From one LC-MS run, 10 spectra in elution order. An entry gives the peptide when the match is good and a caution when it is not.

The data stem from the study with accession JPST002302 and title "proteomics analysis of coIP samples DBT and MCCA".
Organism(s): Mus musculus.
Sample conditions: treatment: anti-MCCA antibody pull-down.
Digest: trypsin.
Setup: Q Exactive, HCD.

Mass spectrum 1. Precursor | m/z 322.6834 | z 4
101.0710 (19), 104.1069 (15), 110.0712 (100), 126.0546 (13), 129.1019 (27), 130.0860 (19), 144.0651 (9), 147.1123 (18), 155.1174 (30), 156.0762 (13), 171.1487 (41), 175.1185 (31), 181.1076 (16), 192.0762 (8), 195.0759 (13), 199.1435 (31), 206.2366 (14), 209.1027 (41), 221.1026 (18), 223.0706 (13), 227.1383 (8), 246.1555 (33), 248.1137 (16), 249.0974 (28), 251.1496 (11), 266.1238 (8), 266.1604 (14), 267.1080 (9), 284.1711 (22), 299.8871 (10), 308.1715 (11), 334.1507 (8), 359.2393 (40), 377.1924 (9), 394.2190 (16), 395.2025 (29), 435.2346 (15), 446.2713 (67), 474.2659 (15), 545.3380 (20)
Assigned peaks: y1 +K 147.1123; y2 +H 284.1711; b2 +(+26.02)-TV 227.1383; b4 +AH 435.2346; y1-H2O 129.1019; y1-NH3 130.0860; y2-H2O 266.1604; y3-H2O 394.2190; y3-NH3 395.2025; a2 199.1435; int. VAH 308.1715; immonium Q 101.0710; immonium H 110.0712
Match: (+26.02)-TVAHIQTVQHK, long shot, 35%; alternatively other, likely, 65%

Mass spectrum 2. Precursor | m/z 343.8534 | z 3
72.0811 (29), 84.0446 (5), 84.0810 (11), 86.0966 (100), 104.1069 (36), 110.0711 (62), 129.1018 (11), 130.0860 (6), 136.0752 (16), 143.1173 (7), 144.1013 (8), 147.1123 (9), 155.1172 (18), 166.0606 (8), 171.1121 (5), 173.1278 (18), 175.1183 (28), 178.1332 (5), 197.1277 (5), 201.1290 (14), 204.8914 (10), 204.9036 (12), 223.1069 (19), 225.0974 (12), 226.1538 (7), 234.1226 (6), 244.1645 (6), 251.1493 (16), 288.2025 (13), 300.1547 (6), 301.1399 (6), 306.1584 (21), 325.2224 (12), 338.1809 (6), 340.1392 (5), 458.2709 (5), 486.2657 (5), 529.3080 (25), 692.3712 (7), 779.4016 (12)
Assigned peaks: y1 +R 175.1183; y2 +I 288.2025; y4 +T(-18.01)S 458.2709; y5 +A 529.3080; y6 +Y 692.3712; y7 +S 779.4016; y8^3 +H 306.1584; b2 +LH 251.1493; b3 +S 338.1809; int. HS 225.0974; immonium L/I 86.0966; immonium H 110.0711; immonium Y 136.0752
Match: LHSYAT(-18.01)SIR, toss-up, 45%; alternatively LHSYATS(-18.01)IR, toss-up, 45%
Too few site-determining ions to place the modification firmly.
Protein's organism: Mus musculus

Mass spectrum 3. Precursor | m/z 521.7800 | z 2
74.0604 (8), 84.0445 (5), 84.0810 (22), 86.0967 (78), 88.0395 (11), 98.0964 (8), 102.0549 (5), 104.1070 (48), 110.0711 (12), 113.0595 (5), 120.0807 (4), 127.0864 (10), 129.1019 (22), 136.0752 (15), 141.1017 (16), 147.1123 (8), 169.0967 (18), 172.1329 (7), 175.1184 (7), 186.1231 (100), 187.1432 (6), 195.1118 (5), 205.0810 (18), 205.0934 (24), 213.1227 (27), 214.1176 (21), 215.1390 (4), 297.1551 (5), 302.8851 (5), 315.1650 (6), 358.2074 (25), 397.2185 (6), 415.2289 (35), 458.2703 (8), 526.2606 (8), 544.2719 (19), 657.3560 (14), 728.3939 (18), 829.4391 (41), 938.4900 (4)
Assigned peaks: y1 +K 147.1123; y4 +PGG 358.2074; y5 +G 415.2289; y6 +Q(+0.98) 544.2719; y7 +I 657.3560; y8 +A 728.3939; y9 +T 829.4391; b2 +NV 214.1176; b3 +T 315.1650; y1-H2O 129.1019; b3-H2O 297.1551; a2 186.1231; immonium T 74.0604; immonium K-NH3 84.0810; immonium L/I 86.0967
Match: NVTAIQ(+0.98)GPGGK, near certain, 99%
Monoisotopic mass: 1041.5455 Da
Error: -0.0 ppm
Protein's organism: Mus musculus

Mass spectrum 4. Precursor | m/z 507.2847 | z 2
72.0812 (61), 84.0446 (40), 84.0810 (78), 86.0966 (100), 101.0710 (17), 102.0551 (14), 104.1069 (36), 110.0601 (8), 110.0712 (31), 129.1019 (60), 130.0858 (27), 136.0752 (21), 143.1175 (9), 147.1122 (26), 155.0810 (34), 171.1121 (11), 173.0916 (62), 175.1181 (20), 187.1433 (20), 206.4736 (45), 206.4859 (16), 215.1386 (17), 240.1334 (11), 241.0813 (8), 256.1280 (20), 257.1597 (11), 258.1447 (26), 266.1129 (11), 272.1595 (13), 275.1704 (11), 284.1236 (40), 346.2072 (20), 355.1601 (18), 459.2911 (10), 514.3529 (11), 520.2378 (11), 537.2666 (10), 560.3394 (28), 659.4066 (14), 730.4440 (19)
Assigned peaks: y1 +K 147.1122; y2 +Q 275.1704; y3 +A 346.2072; y4 +L 459.2911; y5 +T 560.3394; y6 +V 659.4066; y7 +A 730.4440; b2 +(+26.02)-EQ 284.1236; b3 +A 355.1601; y1-H2O 129.1019; y1-NH3 130.0858; y2-H2O 257.1597; y2-NH3 258.1447; y5-NH3^2 272.1595; b2-H2O 266.1129; b5-H2O 537.2666; a2 256.1280; int. AV-CO 143.1175; int. AV 171.1121; int. TL-CO 187.1433; int. TL 215.1386; immonium V 72.0812; immonium E-H2O 84.0446; immonium K-NH3 84.0810; immonium L/I 86.0966; immonium Q 101.0710; immonium E 102.0551
Match: (+26.02)-EQAVTLAQK, very likely, 90%
Monoisotopic mass: 1012.5553 Da
Error: -0.5 ppm
Protein's organism: Mus musculus

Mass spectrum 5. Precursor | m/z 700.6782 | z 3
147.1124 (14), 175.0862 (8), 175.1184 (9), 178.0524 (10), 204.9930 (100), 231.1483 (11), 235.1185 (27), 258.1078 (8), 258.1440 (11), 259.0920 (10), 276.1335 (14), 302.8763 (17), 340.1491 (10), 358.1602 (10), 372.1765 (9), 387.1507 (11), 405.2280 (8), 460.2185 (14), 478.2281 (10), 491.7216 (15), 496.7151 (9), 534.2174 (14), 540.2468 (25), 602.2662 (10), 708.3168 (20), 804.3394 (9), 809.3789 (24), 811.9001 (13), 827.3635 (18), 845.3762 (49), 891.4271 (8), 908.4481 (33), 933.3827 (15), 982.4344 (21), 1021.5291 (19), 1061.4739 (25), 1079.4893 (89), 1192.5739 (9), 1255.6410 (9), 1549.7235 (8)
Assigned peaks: y1 +K 147.1124; y3 +W(+15.99)E 478.2281; y5 +TE 708.3168; y6 +H 845.3762; y7 +H 982.4344; y7^2 491.7216; y8 +P 1079.4893; y8^2 540.2468; y9 +I 1192.5739; y12 +EEV 1549.7235; b6 809.3789; b7 +V 908.4481; b8 +I 1021.5291; b10 +PH 1255.6410; b13^2 +HTE 811.9001; y2-H2O 258.1440; y3-H2O 460.2185; y6-H2O 827.3635; y8-H2O 1061.4739; b3-H2O 405.2280; b7-NH3 891.4271; int. PH 235.1185; int. QE 258.1078; int. EE 259.0920; int. FQ 276.1335; int. EEV-H2O 340.1491; int. EEV 358.1602; int. PHH 372.1765; int. QEE 387.1507; int. FQEE 534.2174; int. PHHTE 602.2662; int. PHHTEW(+15.99) 804.3394
Match: KFFQEEVIPHHTEW(+15.99)EK, likely, 75%; alternatively other, long shot, 25%

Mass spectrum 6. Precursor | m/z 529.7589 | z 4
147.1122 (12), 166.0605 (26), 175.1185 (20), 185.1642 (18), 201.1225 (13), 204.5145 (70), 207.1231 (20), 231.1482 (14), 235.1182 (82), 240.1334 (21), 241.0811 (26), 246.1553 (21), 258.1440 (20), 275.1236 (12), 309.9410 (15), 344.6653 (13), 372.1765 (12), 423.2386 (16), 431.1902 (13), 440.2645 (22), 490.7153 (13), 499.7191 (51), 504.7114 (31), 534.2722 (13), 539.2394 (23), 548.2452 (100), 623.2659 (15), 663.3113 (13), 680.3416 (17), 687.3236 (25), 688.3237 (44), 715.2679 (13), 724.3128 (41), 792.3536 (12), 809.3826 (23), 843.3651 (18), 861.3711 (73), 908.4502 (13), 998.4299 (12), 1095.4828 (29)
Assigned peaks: y1 +K 147.1122; y4 +EW(+31.99)E 623.2659; y5 +T 724.3128; y6 +H 861.3711; y6^2 431.1902; y7 +H 998.4299; y7^2 499.7191; y8 +P 1095.4828; y8^2 548.2452; y15^3 663.3113; b3 +KFF 423.2386; b5 +QE 680.3416; b6 +E 809.3826; b7 +V 908.4502; y2-H2O 258.1440; y6-H2O 843.3651; y7-H2O^2 490.7153; y8-H2O^2 539.2394; b4-NH3 534.2722; b6-NH3 792.3536; int. PH-CO 207.1231; int. PH 235.1182; int. HH 275.1236; int. PHH 372.1765
Match: KFFQEEVIPHHTEW(+31.99)EK, very likely, 85%; alternatively other, long shot, 15%
Monoisotopic mass: 2115.0062 Da
Error: +0.2 ppm
Protein's organism: Mus musculus

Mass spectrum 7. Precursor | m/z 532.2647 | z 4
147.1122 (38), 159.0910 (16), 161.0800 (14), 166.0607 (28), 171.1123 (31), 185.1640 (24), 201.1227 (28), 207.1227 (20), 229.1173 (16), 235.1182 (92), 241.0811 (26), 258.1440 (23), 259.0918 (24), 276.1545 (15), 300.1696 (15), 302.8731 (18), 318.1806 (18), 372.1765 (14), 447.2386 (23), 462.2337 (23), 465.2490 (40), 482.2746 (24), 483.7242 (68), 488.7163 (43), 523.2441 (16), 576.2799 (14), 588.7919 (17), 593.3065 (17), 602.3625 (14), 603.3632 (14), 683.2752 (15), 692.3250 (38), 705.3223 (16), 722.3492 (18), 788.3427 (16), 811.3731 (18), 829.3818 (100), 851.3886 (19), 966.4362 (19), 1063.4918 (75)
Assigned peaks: y1 +K 147.1122; y2 +E 276.1545; y3 +W 462.2337; y5 +TE 692.3250; y6 +H 829.3818; y7 +H 966.4362; y7^2 483.7242; y8 +P 1063.4918; y9^2 +I 588.7919; b1 +(+42.01)-K 171.1123; b2 +F 318.1806; b3 +F 465.2490; b4 +Q 593.3065; b5 +E 722.3492; b6 +E 851.3886; y2-H2O 258.1440; y6-H2O 811.3731; y8-H2O^2 523.2441; b2-H2O 300.1696; b3-H2O 447.2386; b4-NH3 576.2799; b5-NH3 705.3223; int. EV-CO 201.1227; int. PH-CO 207.1227; int. EV 229.1173; int. PH 235.1182; int. EE-H2O 241.0811; int. EE 259.0918; int. PHH 372.1765; int. PHHTEW 788.3427; immonium W 159.0910
Match: (+42.01)-KFFQEEVIPHHTEWEK, very likely, 90%
Monoisotopic mass: 2125.0269 Da
Error: +1.3 ppm
Protein's organism: Mus musculus

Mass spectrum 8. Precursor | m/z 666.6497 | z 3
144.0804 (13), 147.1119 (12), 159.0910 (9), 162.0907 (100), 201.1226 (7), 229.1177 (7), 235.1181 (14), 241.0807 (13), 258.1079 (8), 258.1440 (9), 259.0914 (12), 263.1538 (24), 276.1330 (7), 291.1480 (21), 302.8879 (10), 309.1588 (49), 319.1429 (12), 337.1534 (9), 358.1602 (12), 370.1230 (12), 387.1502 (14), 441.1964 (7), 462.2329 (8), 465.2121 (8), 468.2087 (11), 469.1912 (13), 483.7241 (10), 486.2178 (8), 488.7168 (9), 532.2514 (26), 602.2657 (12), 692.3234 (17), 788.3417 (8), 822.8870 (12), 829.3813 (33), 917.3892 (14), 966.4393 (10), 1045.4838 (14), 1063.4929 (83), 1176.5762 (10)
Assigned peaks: y1 +K 147.1119; y3 +WE 462.2329; y5 +TE 692.3234; y6 +H 829.3813; y7 +H 966.4393; y7^2 483.7241; y8 +P 1063.4929; y8^2 532.2514; y9 +I 1176.5762; b2 +(+42.01)-FF 337.1534; b3 +Q 465.2121; y2-H2O 258.1440; y8-H2O 1045.4838; y13-NH3^2 822.8870; b2-H2O 319.1429; a1 162.0907; a2 309.1588; int. EV-CO 201.1226; int. EV 229.1177; int. PH 235.1181; int. EE-H2O 241.0807; int. QE 258.1079; int. EE 259.0914; int. FQ 276.1330; int. EEV 358.1602; int. QEE 387.1502; int. QEEV 486.2178; int. PHHTE 602.2657; int. PHHTEW 788.3417; immonium W 159.0910
Match: (+42.01)-FFQEEVIPHHTEWEK, very likely, 85%; alternatively other, long shot, 15%
Monoisotopic mass: 1996.9319 Da
Error: -2.3 ppm
Protein's organism: Mus musculus

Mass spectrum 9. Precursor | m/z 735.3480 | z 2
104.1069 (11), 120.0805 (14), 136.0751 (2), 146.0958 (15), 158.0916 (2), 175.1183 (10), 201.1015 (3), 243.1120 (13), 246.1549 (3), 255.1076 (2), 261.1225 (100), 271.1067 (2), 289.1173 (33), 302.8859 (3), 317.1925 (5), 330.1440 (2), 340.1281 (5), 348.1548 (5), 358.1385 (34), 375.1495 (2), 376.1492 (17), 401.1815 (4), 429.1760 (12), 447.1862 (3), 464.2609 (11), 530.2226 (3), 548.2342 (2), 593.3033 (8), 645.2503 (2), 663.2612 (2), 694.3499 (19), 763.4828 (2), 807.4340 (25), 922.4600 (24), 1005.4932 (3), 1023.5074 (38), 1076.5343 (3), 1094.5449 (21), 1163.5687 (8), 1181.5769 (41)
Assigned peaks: y1 +R 175.1183; y2 +A 246.1549; y3 +A 317.1925; y4 +F 464.2609; y5 +E 593.3033; y6 +T 694.3499; y7 +L 807.4340; y8 +D 922.4600; y9 +T 1023.5074; y10 +A 1094.5449; y11 +S 1181.5769; b2 +(+26.02)-DF 289.1173; b3 +S 376.1492; b4 +A 447.1862; b5 +T 548.2342; b6 +D 663.2612; y1-NH3 158.0916; y9-H2O 1005.4932; y10-H2O 1076.5343; y11-H2O 1163.5687; b2-H2O 271.1067; b3-H2O 358.1385; b4-H2O 429.1760; b5-H2O 530.2226; b6-H2O 645.2503; a2 261.1225; a3 348.1548; int. SATD 375.1495; immonium F 120.0805
Match: (+26.02)-DFSATDLTEFAAR, likely, 70%; alternatively other, long shot, 30%

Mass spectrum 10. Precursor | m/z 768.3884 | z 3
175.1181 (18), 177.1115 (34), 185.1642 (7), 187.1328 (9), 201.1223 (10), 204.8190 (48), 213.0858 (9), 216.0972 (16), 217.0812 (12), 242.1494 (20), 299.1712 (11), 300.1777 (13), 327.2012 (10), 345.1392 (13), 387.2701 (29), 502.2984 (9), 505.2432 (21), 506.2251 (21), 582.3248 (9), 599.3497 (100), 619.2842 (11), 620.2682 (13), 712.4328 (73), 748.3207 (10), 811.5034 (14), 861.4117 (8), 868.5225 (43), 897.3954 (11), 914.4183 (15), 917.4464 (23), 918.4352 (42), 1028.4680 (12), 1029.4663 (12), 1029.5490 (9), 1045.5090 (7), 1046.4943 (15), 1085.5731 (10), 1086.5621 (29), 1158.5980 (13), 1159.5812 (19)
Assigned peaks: no ion series assigned
Match: no reliable match